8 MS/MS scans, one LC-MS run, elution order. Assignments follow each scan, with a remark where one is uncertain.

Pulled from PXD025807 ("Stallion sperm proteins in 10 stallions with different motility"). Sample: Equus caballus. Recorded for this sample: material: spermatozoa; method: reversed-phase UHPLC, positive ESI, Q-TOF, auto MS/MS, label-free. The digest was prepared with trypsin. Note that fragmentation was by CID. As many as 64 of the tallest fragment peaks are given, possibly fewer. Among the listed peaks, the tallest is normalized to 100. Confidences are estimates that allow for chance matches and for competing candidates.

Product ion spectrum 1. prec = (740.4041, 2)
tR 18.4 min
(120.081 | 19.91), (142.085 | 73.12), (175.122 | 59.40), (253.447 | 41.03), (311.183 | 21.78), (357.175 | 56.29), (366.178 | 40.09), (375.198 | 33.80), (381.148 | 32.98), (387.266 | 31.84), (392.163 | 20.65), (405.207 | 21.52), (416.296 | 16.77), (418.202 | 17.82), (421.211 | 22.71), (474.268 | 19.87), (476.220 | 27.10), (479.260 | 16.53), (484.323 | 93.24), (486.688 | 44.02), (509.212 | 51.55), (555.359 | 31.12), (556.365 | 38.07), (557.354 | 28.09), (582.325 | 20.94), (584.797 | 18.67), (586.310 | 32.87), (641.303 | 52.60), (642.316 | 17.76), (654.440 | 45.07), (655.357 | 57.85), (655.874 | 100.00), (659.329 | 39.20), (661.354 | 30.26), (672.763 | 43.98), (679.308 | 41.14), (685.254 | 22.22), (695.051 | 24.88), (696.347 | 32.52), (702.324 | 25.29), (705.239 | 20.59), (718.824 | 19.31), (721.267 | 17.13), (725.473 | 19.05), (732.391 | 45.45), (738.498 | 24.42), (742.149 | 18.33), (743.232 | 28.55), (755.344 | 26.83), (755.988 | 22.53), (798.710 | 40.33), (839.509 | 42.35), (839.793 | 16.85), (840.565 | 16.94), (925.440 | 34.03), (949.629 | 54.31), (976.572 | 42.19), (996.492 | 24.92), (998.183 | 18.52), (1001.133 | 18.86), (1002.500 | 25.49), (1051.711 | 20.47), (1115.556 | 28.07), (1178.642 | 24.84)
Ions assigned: [(175.122, "y1"), (387.266, "y3"), (484.323, "y4"), (555.359, "y5"), (654.440, "y6"), (725.473, "y7"), (839.509, "y8"), (976.572, "y9"), (655.357, "y12++"), (375.198, "b4"), (641.303, "b6"), (755.344, "b7"), (925.440, "b9"), (996.492, "b10"), (381.148, "internal-EHN"), (120.081, "immonium F")]
What it could be:
1. VAFGEHNAVAPLVR - secure, 99%
Formula: C67H106N20O18; Observed mass: 1478.794 Da

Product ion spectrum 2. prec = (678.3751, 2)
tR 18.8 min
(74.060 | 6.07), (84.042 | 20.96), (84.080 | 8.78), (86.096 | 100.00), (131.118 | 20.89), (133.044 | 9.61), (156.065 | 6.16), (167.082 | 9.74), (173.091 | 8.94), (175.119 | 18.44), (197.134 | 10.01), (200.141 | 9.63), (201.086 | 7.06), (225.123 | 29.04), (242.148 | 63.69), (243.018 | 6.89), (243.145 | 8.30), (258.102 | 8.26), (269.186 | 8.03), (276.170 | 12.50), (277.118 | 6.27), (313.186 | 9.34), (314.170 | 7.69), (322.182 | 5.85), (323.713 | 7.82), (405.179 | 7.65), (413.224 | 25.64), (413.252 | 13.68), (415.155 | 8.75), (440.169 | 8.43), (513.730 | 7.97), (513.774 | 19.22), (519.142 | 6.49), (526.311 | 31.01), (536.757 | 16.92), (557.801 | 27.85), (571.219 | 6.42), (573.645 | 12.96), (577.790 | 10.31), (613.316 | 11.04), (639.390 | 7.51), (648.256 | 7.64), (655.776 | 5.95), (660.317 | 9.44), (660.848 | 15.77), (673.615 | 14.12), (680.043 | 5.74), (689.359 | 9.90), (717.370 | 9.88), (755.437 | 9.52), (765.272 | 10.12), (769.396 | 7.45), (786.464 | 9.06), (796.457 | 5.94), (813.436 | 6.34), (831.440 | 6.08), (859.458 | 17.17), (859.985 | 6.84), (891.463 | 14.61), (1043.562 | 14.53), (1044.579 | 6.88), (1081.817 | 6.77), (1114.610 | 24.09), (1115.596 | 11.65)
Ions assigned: [(175.119, "y1"), (276.170, "y2"), (413.224, "y3"), (526.311, "y4"), (639.390, "y5"), (786.464, "y6"), (1043.562, "y8"), (1114.610, "y9"), (557.801, "y9++"), (242.148, "b2"), (313.186, "b3"), (717.370, "b6"), (513.774, "y8-NH3++"), (613.316, "y10-NH3++"), (225.123, "b2-NH3"), (689.359, "a6"), (277.118, "internal-EF"), (405.179, "internal-QEF"), (74.060, "immonium T"), (86.096, "immonium L/I")]
What it could be:
1. LQAQEFILHTR - secure, 99%
Formula: C61H98N18O17; Observed mass: 1354.736 Da

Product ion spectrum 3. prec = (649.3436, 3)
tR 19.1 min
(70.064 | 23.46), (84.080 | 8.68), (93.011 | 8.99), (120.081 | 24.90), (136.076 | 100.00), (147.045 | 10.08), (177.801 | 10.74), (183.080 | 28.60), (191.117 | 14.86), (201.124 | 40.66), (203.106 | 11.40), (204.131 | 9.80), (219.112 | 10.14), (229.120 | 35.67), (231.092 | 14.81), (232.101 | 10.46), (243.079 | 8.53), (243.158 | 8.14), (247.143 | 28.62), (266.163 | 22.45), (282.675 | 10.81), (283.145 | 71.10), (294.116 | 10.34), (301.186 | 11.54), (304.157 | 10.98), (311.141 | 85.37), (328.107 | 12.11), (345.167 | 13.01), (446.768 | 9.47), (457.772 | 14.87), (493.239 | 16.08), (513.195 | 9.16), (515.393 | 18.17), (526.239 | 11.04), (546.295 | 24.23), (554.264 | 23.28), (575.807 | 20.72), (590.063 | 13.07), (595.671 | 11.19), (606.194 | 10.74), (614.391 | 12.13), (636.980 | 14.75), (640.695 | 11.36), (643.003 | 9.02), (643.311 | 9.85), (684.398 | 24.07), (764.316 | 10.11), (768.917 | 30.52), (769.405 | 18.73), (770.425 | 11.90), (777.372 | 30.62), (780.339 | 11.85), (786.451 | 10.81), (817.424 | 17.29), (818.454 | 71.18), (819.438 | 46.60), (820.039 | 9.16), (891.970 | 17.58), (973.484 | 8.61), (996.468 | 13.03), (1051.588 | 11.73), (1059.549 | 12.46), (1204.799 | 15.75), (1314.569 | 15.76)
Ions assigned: [(614.391, "y5"), (786.451, "y7"), (457.772, "y8++"), (1051.588, "y9"), (768.917, "y14++"), (818.454, "y15++"), (891.970, "y16++"), (311.141, "b2"), (764.316, "b7-H2O"), (283.145, "a2"), (84.080, "immonium K-NH3"), (120.081, "immonium F"), (136.076, "immonium Y")]
What it could be:
1. YFVGDEALHKGDVLQVR - probable, 90%
Formula: C88H136N24O26; Observed mass: 1945.009 Da

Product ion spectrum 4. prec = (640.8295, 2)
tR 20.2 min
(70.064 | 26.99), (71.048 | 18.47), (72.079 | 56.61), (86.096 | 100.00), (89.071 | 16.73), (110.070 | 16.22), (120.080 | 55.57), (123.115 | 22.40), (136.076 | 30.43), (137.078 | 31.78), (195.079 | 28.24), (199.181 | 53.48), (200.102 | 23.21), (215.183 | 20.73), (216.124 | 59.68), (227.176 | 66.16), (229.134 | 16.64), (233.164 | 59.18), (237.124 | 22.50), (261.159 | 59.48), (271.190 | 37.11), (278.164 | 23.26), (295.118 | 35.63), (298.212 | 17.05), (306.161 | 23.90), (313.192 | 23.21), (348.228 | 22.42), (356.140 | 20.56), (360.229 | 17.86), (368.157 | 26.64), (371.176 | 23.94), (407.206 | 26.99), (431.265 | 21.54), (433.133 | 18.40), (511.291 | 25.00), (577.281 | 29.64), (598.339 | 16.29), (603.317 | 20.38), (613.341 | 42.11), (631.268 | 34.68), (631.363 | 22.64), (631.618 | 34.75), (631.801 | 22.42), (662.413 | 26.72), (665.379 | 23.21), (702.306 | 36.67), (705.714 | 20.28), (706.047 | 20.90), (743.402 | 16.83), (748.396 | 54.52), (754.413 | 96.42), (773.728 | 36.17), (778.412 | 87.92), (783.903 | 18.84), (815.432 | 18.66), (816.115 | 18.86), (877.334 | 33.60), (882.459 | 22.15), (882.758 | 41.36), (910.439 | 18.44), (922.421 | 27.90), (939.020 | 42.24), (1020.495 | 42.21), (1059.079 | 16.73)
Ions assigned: [(261.159, "b2"), (360.229, "b3"), (431.265, "b4"), (1020.495, "b9"), (233.164, "a2"), (72.079, "immonium V"), (86.096, "immonium L/I"), (120.080, "immonium F")]
What it could be:
1. LFVALQGC[+57.0215]MNK - probable, 90%
Formula: C56H93N15O15S2; Observed mass: 1279.644 Da

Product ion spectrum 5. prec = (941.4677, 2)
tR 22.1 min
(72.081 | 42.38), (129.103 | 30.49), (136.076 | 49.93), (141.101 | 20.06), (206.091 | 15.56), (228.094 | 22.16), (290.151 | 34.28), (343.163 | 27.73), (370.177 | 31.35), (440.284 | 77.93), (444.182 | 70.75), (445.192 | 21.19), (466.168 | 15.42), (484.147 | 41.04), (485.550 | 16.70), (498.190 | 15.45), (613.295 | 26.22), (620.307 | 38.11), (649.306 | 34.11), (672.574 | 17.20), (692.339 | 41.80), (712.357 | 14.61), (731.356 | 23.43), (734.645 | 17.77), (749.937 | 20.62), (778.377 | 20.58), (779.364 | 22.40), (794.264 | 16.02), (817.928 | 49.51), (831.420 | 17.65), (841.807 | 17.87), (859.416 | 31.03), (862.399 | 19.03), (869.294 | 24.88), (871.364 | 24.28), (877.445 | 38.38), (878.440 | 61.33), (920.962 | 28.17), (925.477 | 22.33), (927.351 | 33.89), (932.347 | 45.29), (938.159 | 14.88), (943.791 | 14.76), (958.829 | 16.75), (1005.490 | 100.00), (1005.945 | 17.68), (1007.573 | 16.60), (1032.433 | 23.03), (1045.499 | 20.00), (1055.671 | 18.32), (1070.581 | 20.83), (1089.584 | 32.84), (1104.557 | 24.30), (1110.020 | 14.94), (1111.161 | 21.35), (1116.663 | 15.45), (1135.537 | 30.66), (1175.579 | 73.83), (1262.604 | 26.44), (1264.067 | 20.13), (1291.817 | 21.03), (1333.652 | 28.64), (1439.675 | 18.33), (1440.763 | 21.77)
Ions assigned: [(1005.490, "y9"), (1104.557, "y10"), (1175.579, "y11"), (1333.652, "y13"), (620.307, "b7"), (778.377, "b9"), (877.445, "b10"), (72.081, "immonium V"), (136.076, "immonium Y")]
What it could be:
1. SGAFSVASAVPPYPSMASR - probable, 90%
Formula: C83H128N22O26S; Observed mass: 1880.921 Da

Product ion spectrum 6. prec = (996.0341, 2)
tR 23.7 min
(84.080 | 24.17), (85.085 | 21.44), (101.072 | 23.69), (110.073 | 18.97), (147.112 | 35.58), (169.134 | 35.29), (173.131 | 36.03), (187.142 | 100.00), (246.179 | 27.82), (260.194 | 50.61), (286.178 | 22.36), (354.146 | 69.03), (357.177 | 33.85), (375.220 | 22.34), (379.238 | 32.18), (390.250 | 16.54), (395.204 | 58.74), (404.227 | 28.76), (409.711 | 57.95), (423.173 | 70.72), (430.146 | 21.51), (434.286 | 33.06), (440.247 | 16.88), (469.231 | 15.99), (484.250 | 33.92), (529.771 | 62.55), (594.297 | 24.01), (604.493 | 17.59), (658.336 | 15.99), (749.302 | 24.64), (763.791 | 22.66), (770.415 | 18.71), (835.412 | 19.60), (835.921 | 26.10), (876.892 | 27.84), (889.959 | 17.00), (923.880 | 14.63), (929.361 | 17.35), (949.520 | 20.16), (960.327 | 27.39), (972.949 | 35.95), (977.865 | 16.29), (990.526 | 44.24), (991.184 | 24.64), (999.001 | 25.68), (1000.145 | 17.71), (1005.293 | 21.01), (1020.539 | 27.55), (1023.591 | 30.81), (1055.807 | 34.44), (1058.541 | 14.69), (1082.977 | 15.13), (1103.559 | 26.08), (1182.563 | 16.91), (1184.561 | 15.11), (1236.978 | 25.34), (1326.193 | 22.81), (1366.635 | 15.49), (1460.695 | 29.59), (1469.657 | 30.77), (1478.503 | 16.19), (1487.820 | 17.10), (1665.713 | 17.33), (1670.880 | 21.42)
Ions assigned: [(147.112, "y1"), (246.179, "y2"), (375.220, "y3"), (286.178, "b3"), (1487.820, "b13"), (187.142, "a2"), (84.080, "immonium K-NH3")]
What it could be:
1. TIASEIIEKYEPIEEVK - probable, 90%
Formula: C90H147N19O31; Observed mass: 1990.054 Da

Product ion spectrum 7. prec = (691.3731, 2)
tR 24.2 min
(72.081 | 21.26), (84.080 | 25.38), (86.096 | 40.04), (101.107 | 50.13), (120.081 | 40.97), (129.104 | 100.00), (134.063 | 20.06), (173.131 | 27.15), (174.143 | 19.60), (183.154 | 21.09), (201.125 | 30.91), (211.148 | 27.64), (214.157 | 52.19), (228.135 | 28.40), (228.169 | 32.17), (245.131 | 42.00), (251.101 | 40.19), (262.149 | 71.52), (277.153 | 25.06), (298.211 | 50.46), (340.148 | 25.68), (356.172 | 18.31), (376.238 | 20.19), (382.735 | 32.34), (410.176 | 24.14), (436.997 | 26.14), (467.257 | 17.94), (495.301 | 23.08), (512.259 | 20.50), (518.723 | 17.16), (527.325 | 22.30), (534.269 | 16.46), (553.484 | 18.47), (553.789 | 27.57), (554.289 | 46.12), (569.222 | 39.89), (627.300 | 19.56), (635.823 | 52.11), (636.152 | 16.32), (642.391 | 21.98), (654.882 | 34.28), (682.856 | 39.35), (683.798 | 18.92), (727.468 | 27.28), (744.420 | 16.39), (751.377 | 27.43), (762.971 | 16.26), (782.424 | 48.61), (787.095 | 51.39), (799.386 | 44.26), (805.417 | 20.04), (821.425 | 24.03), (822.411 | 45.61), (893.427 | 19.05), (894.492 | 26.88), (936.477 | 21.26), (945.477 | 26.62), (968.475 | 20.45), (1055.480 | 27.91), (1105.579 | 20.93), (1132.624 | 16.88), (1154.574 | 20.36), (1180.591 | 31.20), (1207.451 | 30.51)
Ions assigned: [(512.259, "y4"), (968.475, "y8"), (1154.574, "y10"), (228.169, "b2"), (642.391, "b6"), (129.104, "y1-H2O"), (211.148, "b2-NH3"), (101.107, "a1"), (682.856, "precursor-NH3++"), (72.081, "immonium V"), (84.080, "immonium K-NH3"), (86.096, "immonium L/I"), (120.081, "immonium F")]
What it could be:
1. KVVSDLIDSFMK - probable, 90%
Formula: C62H104N14O19S; Observed mass: 1380.732 Da

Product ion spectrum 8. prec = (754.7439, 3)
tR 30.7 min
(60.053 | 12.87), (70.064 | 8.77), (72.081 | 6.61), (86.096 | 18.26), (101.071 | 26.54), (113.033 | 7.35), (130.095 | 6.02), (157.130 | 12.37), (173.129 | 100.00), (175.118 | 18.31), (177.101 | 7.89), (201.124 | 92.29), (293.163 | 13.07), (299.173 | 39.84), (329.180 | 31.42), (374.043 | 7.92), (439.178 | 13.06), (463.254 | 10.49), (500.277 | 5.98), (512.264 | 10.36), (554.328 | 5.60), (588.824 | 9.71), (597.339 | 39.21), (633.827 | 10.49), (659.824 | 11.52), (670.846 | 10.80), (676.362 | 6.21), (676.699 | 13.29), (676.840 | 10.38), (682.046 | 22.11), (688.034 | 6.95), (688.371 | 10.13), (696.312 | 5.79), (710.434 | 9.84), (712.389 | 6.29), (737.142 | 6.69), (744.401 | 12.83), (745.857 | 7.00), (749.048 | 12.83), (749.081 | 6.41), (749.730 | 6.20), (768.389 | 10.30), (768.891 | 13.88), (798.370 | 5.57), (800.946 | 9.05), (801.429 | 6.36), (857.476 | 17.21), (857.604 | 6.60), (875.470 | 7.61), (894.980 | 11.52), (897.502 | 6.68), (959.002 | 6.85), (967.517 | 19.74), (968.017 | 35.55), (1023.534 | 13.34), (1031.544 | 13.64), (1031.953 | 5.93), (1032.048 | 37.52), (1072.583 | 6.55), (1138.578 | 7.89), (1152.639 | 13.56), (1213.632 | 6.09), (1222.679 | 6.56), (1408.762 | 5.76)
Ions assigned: no assignments
What it could be: unassigned
Observed mass: 2261.210 Da